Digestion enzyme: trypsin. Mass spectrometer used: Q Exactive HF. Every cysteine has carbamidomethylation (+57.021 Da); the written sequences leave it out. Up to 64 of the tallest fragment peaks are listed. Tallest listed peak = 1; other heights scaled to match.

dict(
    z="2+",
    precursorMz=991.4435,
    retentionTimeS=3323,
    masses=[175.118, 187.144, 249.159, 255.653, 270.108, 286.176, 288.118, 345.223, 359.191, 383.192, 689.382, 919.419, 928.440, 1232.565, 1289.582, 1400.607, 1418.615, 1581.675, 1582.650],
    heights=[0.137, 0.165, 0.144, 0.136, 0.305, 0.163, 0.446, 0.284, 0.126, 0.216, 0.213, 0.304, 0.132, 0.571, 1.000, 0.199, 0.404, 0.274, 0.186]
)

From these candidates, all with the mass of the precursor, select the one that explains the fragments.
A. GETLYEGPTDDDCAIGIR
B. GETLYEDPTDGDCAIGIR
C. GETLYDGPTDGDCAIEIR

Option A. The counts of b and y ions that match are 9 for A, 7 for B and 4 for C.

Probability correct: 99%
Fragment ions: y1+ at 175.118, y3+ at 345.223, y6+ at 689.382, y8+ at 919.419, y11+ at 1232.565, y12+ at 1289.582, y13+ at 1418.615, y14+ at 1581.675, b3+ at 288.118, y13-H2O+ at 1400.607, b3-H2O+ at 270.108, b4-H2O+ at 383.192